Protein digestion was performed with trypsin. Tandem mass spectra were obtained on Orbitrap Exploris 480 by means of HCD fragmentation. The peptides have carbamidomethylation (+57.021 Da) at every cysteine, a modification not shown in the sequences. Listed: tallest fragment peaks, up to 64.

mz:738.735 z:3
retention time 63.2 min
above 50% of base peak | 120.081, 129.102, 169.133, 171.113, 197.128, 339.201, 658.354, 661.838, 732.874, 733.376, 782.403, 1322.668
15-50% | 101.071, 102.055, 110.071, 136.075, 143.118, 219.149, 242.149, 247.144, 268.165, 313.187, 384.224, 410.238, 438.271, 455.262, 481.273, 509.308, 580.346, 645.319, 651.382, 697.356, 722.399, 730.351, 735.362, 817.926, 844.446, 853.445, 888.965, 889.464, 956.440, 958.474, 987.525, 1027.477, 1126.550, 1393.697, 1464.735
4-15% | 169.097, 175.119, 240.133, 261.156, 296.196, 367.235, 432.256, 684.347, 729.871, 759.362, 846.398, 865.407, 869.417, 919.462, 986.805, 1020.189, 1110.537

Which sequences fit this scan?
  VAAPVAAAVAAPVVASSHPASEGGK	99%

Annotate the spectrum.
261.156 = y3, 645.319 = y7, 869.417 = y9, 956.440 = y10, 1027.477 = y11, 1126.550 = y12, 1322.668 = y14, 661.838 = y14(2+), 1393.697 = y15, 697.356 = y15(2+), 1464.735 = y16, 732.874 = y16(2+), 782.403 = y17(2+), 817.926 = y18(2+), 853.445 = y19(2+), 888.965 = y20(2+), 658.354 = y22(3+), 171.113 = b2, 242.149 = b3, 339.201 = b4, 438.271 = b5, 509.308 = b6, 580.346 = b7, 651.382 = b8, 129.102 = y1-18, 844.446 = y19-18(2+), 143.118 = a2, 169.097 = int AP, 169.133 = int PV-28, 197.128 = int PV, 240.133 = int AAP, 268.165 = int APV, 296.196 = int PVV, 313.187 = int VAAA, 367.235 = int APVV, 410.238 = int PVAAA, 102.055 = imm(E), 110.071 = imm(H), 733.376 = y16(2+)+i, 889.464 = y20(2+)+i